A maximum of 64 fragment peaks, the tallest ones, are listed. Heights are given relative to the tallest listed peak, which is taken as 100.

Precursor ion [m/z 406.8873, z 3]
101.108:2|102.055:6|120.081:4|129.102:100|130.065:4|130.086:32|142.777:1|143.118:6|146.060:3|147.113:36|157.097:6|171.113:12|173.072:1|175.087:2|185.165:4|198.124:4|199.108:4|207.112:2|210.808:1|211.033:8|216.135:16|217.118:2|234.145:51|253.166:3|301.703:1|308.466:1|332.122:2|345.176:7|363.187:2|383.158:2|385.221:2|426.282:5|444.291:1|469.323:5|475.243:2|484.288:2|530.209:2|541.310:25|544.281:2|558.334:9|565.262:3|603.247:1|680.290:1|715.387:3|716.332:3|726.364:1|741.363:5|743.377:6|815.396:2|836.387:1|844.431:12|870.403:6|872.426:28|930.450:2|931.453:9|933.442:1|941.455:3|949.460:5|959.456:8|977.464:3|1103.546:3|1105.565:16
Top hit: IGVIRDW[+15.9949]ESK
Reliability: high
Other possibilities: n/a
Modified residues: oxidation on W7 | Elemental formula: C54H87N15O17 | Error: -0.3 ppm | Cleavages seen: 9 of 9 | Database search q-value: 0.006 | Residues whose order the peaks leave open: none
Assignments: immonium K at 101.11, immonium E at 102.06, y1-H2O at 129.10, y1-NH3 at 130.09, a2 at 143.12, y1 at 147.11, internal GV at 157.10, b2 at 171.11, y2-H2O at 216.14, y2-NH3 at 217.12, y2 at 234.15, internal W[+15.9949]E at 332.12, y3-H2O at 345.18, y3 at 363.19, internal IRD at 385.22, internal GVIR at 426.28, y7^2 at 475.24, internal VIRD at 484.29, y9-H2O^2 at 544.28, y4 at 565.26, y5 at 680.29, y6 at 836.39, y9 at 1105.57

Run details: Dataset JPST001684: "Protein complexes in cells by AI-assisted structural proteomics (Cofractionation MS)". The sample under study is from Bacillus subtilis subsp. subtilis str. 168. Protease used: trypsin. Mass spectrometer used: Q Exactive.